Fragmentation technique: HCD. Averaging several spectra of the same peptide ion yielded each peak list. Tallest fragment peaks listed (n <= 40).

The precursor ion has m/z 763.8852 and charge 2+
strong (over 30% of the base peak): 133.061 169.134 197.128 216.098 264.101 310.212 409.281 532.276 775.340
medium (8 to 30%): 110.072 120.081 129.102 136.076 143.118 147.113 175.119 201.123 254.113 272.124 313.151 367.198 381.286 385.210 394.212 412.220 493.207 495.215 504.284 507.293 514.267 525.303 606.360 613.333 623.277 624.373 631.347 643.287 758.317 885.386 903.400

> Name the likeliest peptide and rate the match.
SQPVLVQPGQTGAMN (firm)

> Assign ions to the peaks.
133.061 is y1 | 169.134 is internal PV-CO | 197.128 is internal PV | 216.098 is b2 | 264.101 is y2 | 310.212 is internal PVL | 313.151 is b3 | 394.212 is b4-H2O | 409.281 is internal PVLV | 412.220 is b4 | 493.207 is y5 | 507.293 is b5-H2O | 525.303 is b5 | 606.360 is b6-H2O | 624.373 is b6 | 758.317 is y8-NH3 | 775.340 is y8 | 885.386 is y9-H2O | 903.400 is y9

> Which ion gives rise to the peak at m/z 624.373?
What appears at m/z 624.373 is b6, namely the first 6 residues (SQPVLV), charge 1+.

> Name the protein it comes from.
Membrane protein insertase YidC (yidC, P25714), residues 290 to 304.

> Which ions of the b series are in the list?
b2, b3, b4, b5 and b6.